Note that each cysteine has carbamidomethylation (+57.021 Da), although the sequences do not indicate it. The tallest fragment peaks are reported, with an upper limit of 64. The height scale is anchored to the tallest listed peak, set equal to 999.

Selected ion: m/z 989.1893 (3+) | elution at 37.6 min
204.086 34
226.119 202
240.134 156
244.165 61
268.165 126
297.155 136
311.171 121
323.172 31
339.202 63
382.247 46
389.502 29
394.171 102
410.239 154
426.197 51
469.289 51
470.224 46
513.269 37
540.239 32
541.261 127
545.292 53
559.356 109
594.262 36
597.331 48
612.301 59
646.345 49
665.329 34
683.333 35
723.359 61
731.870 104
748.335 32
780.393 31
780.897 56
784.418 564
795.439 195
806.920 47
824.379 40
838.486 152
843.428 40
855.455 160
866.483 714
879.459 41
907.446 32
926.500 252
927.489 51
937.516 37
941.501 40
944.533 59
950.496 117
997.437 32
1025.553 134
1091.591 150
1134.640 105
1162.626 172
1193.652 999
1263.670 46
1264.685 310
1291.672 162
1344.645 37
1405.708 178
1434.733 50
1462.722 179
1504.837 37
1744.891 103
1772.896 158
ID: ALQRPSAAAPQAENGPAAAPAVAAPAATEAPK
Chance of being right: 0.99
Modifications: none | Bond coverage: 17 of 31 | Stretches of unproven order: A1-R4, P5-A8, P10-Q11, P20-A21, P25-A27, T28-A30, P31-K32
Explained peaks: [(1193.652, "y13"), (866.483, "b9"), (784.418, "y8"), (1264.685, "y14"), (926.500, "y10"), (226.119, "internal PQ"), (795.439, "b8"), (1462.722, "b15"), (1405.708, "b14"), (1162.626, "b12"), (1291.672, "b13"), (855.455, "y9"), (1772.896, "b19"), (240.134, "internal AAP"), (410.239, "internal PAVAA"), (838.486, "a9"), (1091.591, "b11"), (297.155, "internal APQ"), (1025.553, "y11"), (541.261, "internal PAATEA"), (268.165, "internal PAV"), (311.171, "internal AAAP"), (1134.640, "a12"), (731.870, "b15++"), (339.202, "internal APAV"), (244.165, "y2"), (723.359, "b15-NH3++"), (780.897, "b16++ 13C"), (545.292, "y5"), (469.289, "b4"), (426.197, "internal PQAE"), (1434.733, "a15"), (646.345, "b13++"), (597.331, "y13++"), (806.920, "b17-H2O++"), (1263.670, "a13"), (470.224, "internal PAATE"), (540.239, "internal PQAEN"), (780.393, "b16++")]

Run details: Taxonomy: Homo sapiens. The sample: strain: SW1710; material: cultured cells; genotype: empty vector control; health: urothelial carcinoma; medium: DMEM GlutaMAX with 10% fetal calf serum. The protease here was trypsin. The spectra come from Q Exactive, and fragmentation was by HCD.